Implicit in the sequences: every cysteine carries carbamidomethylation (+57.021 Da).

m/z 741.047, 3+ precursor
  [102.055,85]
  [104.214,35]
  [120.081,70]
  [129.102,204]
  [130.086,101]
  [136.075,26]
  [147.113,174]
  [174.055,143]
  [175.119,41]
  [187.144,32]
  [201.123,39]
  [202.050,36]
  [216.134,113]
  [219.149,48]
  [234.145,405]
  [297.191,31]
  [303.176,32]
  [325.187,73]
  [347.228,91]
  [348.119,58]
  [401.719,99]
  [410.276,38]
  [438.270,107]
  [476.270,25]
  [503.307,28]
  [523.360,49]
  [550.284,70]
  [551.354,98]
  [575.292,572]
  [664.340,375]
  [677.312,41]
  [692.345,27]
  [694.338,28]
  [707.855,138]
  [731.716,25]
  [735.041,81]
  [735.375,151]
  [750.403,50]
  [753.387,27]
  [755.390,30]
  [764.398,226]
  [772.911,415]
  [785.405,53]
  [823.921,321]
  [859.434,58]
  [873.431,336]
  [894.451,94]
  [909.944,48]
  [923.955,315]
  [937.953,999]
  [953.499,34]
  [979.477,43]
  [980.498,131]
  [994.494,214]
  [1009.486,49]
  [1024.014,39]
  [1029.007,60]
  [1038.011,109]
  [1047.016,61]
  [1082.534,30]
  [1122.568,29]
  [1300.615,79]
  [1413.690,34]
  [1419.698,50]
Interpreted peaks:
y1 +K: 147.11
y2 +S: 234.15
y3 +I: 347.23
y4 +E: 476.27
y5 +W[+31.9898]: 694.34
y7 +SL: 894.45
y8 +D: 1009.49
y9 +I: 1122.57
y12 +PAE: 1419.70
y14^2+ +AR: 823.92
y16^2+ +GD: 909.94
b5: 575.29
b7^2+ +AR: 401.72
b10^2+ +PAE: 550.28
b12^2+ +ID: 664.34
b13^2+ +S: 707.86
b14^2+ +L: 764.40
b15^2+ +W[+31.9898]: 873.43
b16^2+ +E: 937.95
b17^2+ +I: 994.49
b18^2+ +S: 1038.01
y1-H2O: 129.10
y1-NH3: 130.09
y2-H2O: 216.13
y5-NH3: 677.31
y17-NH3^2+: 979.48
b7-NH3: 785.41
b9-NH3: 953.50
b10-NH3: 1082.53
b14-H2O^2+: 755.39
b18-H2O^2+: 1029.01
a2: 219.15
precursor-H2O^3+: 735.04
precursor-NH3^3+: 735.38
int SL: 201.12
int W[+31.9898]E: 348.12
imm(E): 102.06
imm(F): 120.08
Matches:
1) FVRGDARPAEIDSLW[+31.9898]EISK, 90%
Modified residues: dioxidation on W15
Chemical formula: C98H153N27O32
Theoretical neutral mass: 2220.1175 Da
Bonds covered: 12 of 18
Protein's organism: Homo sapiens
Observed mass: 2220.119 Da
Residues the ladder does not order: F1-R3, G4-D5, A6-R7, P8-E10

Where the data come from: The sample comes from Homo sapiens. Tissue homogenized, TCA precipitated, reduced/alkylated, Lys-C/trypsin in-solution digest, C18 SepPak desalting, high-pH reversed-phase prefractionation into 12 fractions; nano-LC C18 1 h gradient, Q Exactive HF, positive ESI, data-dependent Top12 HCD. Recorded for this sample: material: right atrium biopsy; clinical group: mitral valve regurgitation; fraction: 3. The digesting enzyme was trypsin. Fragmentation type: HCD.